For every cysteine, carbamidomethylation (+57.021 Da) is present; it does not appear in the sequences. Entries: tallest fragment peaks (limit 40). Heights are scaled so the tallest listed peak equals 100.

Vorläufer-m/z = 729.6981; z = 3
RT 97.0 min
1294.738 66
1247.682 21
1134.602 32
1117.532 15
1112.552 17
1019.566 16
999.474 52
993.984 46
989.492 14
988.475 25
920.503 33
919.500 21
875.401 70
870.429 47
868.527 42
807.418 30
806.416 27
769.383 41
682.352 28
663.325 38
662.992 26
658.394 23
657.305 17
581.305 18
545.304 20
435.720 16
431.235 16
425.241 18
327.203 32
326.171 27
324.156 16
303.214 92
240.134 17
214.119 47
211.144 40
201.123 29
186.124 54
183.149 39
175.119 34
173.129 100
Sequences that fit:
  TVPPEWFAFIETSTYDKR (99%)
Modified residues: none | Elemental formula: C103H147N23O30 | Precursor error: +1.9 ppm | Explained intensity: 45% | Backbone bonds with an ion: 9 of 17 | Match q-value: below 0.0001 | Organism: Myxococcus xanthus | Observed mass: 2186.072 Da | Order not shown by the fragments: T1-V2, P3-F9, Y15-D16
Marked peaks: 173.129 is a2; 175.119 is y1; 201.123 is b2; 303.214 is y2; 324.156 is internal PPE; 435.720 is y7++; 581.305 is y4; 657.305 is internal PPEWF; 662.992 is y16+++; 663.325 is y16+++ isotope; 682.352 is y5; 769.383 is y6; 870.429 is y7; 993.984 is y16++; 999.474 is y8; 1112.552 is y9
Probably co-isolated: NVILVVEKPSELPLIAEVAR (3+, m/z 730.44): 214.119 is b2; 327.203 is b3; 545.304 is y5; 868.527 is y8; 1294.738 is y12

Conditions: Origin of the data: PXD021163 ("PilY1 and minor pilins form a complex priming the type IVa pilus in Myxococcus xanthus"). Species: Myxococcus xanthus DK 1622. Protease: trypsin. Run on Q Exactive.